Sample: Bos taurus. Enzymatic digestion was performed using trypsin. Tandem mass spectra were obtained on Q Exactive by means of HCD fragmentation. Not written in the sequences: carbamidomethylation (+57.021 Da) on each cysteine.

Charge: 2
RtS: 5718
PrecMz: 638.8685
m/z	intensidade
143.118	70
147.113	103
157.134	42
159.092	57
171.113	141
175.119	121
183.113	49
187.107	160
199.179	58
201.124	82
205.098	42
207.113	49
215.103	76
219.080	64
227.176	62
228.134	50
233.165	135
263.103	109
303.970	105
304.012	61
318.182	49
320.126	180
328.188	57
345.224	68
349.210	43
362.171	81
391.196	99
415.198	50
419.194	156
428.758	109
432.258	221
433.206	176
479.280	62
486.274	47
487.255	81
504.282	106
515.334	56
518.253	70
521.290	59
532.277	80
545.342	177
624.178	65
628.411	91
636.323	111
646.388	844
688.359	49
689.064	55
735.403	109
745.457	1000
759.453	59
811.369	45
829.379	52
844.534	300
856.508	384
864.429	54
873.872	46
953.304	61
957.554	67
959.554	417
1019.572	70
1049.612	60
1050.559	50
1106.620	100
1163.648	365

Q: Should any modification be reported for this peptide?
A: No reportable modification.

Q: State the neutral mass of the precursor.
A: The m/z less the proton mass (1.00728), all multiplied by 2, is 1275.722 Da.

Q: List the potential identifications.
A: IGFDVVTLSGIR
Match confidence: 0.99
Runners-up: nothing close

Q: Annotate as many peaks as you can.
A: 175.119 -> y1, 345.224 -> y3, 432.258 -> y4, 545.342 -> y5, 646.388 -> y6, 745.457 -> y7, 844.534 -> y8, 959.554 -> y9, 1106.620 -> y10, 1163.648 -> y11, 171.113 -> b2, 318.182 -> b3, 433.206 -> b4, 532.277 -> b5, 415.198 -> b4-H2O, 143.118 -> a2, 504.282 -> a5, 183.113 -> int(VT-H2O), 187.107 -> int(DV-CO), 201.124 -> int(VT), 205.098 -> int(GF), 215.103 -> int(DV), 263.103 -> int(FD), 320.126 -> int(GFD), 362.171 -> int(FDV), 419.194 -> int(GFDV)

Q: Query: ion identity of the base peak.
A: At m/z 745.457 the ion is y7, which denotes the last 7 residues (VTLSGIR), charge 1+.